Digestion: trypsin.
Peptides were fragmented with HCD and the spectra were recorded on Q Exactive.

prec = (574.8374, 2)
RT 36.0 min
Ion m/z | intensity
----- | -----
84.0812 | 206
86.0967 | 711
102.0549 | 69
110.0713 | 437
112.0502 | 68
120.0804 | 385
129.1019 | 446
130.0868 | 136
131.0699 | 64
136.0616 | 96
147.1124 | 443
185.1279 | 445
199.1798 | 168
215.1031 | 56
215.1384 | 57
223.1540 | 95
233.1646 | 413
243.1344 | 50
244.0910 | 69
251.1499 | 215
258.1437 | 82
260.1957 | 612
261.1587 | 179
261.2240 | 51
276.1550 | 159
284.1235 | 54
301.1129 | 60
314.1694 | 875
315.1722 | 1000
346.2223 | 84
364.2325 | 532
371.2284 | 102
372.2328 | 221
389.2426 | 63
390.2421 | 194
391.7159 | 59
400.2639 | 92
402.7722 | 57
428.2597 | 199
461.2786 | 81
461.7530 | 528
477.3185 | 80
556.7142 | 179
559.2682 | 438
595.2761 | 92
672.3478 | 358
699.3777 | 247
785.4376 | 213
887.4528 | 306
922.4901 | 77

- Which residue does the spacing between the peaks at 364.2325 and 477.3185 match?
  A difference of 113.0860 is observed; it matches leucine or isoleucine (L/I), residue mass 113.0841.

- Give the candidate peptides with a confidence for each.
  LLHILPGEEK
Estimated confidence: 99%

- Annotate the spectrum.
  84.0812 immonium K-NH3; 86.0967 immonium L/I; 102.0549 immonium E; 110.0713 immonium H; 129.1019 y1-H2O; 130.0868 y1-NH3; 147.1124 y1; 199.1798 a2; 258.1437 y2-H2O; 276.1550 y2; 284.1235 internal-PGE; 346.2223 b3-H2O; 364.2325 b3; 428.2597 b8-H2O(2+); 461.7530 y8(2+); 477.3185 b4; 559.2682 y5; 672.3478 y6; 785.4376 y7; 922.4901 y8